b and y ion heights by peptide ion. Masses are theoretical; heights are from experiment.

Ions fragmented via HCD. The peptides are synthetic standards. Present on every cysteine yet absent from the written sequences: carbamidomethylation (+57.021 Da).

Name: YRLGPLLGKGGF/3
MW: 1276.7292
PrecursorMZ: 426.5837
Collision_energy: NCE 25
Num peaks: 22
166.086 3 y1
223.108 1 y2
245.642 3 b4^2+
280.129 1 y3
289.668 14 y6^2+
294.169 47 b5^2+
320.172 2 b2
350.711 16 b6^2+
394.737 3 y8^2+
407.253 2 b7^2+
408.224 7 y4
433.256 1 b3
465.246 100 y5
490.277 48 b4
528.322 1 b10^2+
556.832 2 b11^2+
557.840 2 y11^2+
578.330 74 y6
587.330 5 b5
691.414 10 y7
700.414 74 b6
813.498 1 b7

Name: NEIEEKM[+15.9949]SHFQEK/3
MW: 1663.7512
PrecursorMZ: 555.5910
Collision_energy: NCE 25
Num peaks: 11
147.113 8 y1
244.093 38 b2
276.155 5 y2
357.177 8 b3
525.755 6 y8^2+
551.282 4 y4
590.277 8 y9^2+
654.798 39 y10^2+
711.340 100 y11^2+
759.830 10 b12^2+
775.861 10 y12^2+

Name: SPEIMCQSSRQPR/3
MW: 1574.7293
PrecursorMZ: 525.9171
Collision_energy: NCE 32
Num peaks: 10
175.119 37 y1
185.092 16 b2
314.135 12 b3
365.701 4 y6^2+
509.746 33 y8^2+
575.266 61 y9^2+
631.808 90 y10^2+
696.330 100 y11^2+
701.316 4 b12^2+
744.856 13 y12^2+

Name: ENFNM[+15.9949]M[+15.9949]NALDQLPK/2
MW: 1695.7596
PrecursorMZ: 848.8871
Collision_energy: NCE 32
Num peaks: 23
147.113 9 y1
244.093 19 b2
244.166 100 y2
357.250 14 y3
391.161 3 b3
485.308 12 y4
505.204 1 b4
523.271 1 y9^2+
596.789 3 y10^2+
600.335 17 y5
652.240 2 b5
653.810 2 y11^2+
713.419 14 y6
727.344 2 y12^2+
784.456 11 y7
898.499 12 y8
984.355 1 b8
1045.535 8 y9
1097.439 1 b9
1192.570 3 y10
1212.466 1 b10
1306.613 3 y11
1453.681 1 y12

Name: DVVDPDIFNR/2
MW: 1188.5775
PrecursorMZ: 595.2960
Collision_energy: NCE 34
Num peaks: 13
175.119 34 y1
215.103 51 b2
289.162 3 y2
314.171 6 b3
381.201 35 y6^2+
429.198 6 b4
436.230 9 y3
438.714 2 y7^2+
549.314 25 y4
664.341 10 y5
761.394 100 y6
876.421 28 y7
975.489 17 y8

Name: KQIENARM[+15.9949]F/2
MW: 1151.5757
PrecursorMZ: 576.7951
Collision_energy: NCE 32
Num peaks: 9
257.161 18 b2
313.122 5 y2
370.245 14 b3
420.738 6 b7^2+
494.256 5 b8^2+
654.303 23 y5
783.345 51 y6
896.429 100 y7
1024.488 44 y8

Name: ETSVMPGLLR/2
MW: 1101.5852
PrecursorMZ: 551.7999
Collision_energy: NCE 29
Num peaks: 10
175.119 3 y1
231.098 3 b2
278.184 8 y5^2+
288.203 3 y2
343.705 2 y6^2+
417.198 4 b4
555.361 100 y5
686.402 48 y6
785.470 9 y7
872.502 30 y8

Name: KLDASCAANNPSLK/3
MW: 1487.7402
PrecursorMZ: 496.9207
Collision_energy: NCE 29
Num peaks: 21
147.113 23 y1
222.644 4 y4^2+
258.145 6 b5^2+
260.197 8 y2
338.160 3 b6^2+
347.229 8 y3
357.213 13 b3
373.679 3 b7^2+
409.197 2 b8^2+
428.250 18 b4
444.282 74 y4
487.740 11 y9^2+
515.282 23 b5
558.325 31 y5
672.367 100 y6
675.313 48 b6
743.405 83 y7
746.350 54 b7
814.442 47 y8
817.387 15 b8
931.430 7 b9

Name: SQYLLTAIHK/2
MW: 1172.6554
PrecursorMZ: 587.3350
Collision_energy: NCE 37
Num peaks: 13
147.113 6 y1
216.098 100 b2
284.172 59 y2
285.174 5 y5^2+
379.161 27 b3
397.256 12 y3
398.258 1 y7^2+
468.293 11 y4
492.245 2 b4
569.341 23 y5
682.425 24 y6
795.509 17 y7
958.572 18 y8

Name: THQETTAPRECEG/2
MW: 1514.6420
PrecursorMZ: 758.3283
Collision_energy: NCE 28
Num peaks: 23
239.114 100 b2
365.113 1 y3
367.172 27 b3
460.201 1 y8^2+
496.215 13 b4
511.754 1 b9^2+
576.276 1 b10^2+
597.263 5 b5
639.275 1 y11^2+
650.256 1 y5
656.291 2 b11^2+
698.310 3 b6
707.804 29 y12^2+
720.812 5 b12^2+
747.309 33 y6
769.348 7 b7
818.346 15 y7
919.394 19 y8
1020.441 28 y9
1022.501 1 b9
1149.484 40 y10
1151.544 1 b10
1277.543 73 y11

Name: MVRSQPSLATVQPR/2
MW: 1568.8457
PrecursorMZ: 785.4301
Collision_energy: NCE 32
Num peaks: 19
175.119 35 y1
231.116 15 b2
272.172 36 y2
387.217 32 b3
400.230 8 y3
485.761 9 b9^2+
536.284 11 b10^2+
600.346 15 y5
602.308 23 b5
671.383 17 y6
784.468 15 y7
871.500 11 y8
968.552 100 y9
970.514 15 b9
1071.562 14 b10
1096.611 24 y10
1170.630 29 b11
1183.643 48 y11
1298.688 44 b12

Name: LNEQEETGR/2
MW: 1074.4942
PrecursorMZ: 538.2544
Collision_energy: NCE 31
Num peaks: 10
175.119 21 y1
228.134 50 b2
232.140 16 y2
333.188 33 y3
357.177 23 b3
462.231 44 y4
591.273 79 y5
719.332 72 y6
848.374 100 y7
962.417 45 y8

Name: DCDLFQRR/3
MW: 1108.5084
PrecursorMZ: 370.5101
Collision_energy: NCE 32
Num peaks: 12
166.114 1 y2^2+
175.119 23 y1
230.143 13 y3^2+
276.065 8 b2
303.677 43 y4^2+
331.220 1 y2
360.219 100 y5^2+
391.092 1 b3
417.733 63 y6^2+
459.279 3 y3
497.748 16 y7^2+
606.347 3 y4

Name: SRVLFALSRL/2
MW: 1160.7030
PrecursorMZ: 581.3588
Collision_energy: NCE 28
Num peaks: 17
132.102 15 y1
244.140 33 b2
337.703 4 b6^2+
343.209 9 b3
375.235 10 y3
456.293 11 b4
488.319 15 y4
515.811 100 b9^2+
537.843 5 y9^2+
559.356 33 y5
603.361 17 b5
674.398 33 b6
706.425 59 y6
787.482 42 b7
819.509 57 y7
874.515 25 b8
918.577 75 y8